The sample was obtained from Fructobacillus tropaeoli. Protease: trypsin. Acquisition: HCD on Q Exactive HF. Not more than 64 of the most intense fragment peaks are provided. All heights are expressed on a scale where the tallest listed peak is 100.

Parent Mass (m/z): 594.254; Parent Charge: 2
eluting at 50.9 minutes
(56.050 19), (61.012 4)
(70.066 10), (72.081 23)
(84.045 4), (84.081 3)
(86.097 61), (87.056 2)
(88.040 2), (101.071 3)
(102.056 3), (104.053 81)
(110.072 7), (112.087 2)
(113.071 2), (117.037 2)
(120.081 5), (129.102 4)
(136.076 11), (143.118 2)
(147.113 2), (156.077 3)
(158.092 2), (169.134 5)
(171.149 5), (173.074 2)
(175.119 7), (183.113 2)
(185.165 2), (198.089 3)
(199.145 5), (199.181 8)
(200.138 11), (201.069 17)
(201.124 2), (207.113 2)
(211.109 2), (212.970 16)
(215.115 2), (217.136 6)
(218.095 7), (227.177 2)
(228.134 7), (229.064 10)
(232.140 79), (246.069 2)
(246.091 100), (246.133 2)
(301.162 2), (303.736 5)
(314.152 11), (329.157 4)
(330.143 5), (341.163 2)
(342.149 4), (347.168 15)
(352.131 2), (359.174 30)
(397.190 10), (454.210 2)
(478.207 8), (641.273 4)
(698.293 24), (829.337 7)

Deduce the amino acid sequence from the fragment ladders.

Since the precursor at m/z 594.254 has charge 2+, its neutral mass is 1186.493 Da.

y ions, from the C-terminus, starting at water plus a proton (19.018):
y1 175.119: +156.101 = R
y2 232.140: +57.021 = G
y3 347.168: +115.028 = perhaps D
y4 478.207: +131.039 = M
y5 641.273: +163.066 = Y
y6 698.293: +57.020 = G
y7 829.337: +131.044 = M
Final y -> MH+: 358.16 = unidentified residues

b series, N-terminal residue first, counted from a proton (1.007):
b2 246.091: +245.084 = possibly M + N
b3 359.174: +113.083 = L/I

These steps get as far as [245.084]LMGYM[115.028]GR, leaving the gaps open. Leu and Ile weigh the same, so both are written L.

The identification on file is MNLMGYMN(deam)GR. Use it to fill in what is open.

Gap 245.084 -> MN (245.083)
Gap 115.028 -> N(deam) (115.027)
Peptide mass: 1186.493 Da (calculated).

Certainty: 99%
Peak identities: 175.119 is y(1), 232.140 is y(2), 347.168 is y(3), 478.207 is y(4), 641.273 is y(5), 698.293 is y(6), 829.337 is y(7), 246.091 is b(2), 359.174 is b(3), 158.092 is y(1)-17, 215.115 is y(2)-17, 329.157 is y(3)-18, 330.143 is y(3)-17, 229.064 is b(2)-17, 341.163 is b(3)-18, 342.149 is b(3)-17, 218.095 is a(2), 200.138 is internal NL-28, 228.134 is internal NL, 352.131 is internal MGY, 86.097 is imm. L/I, 87.056 is imm. N, 104.053 is imm. M, 112.087 is imm. R-17, 136.076 is imm. Y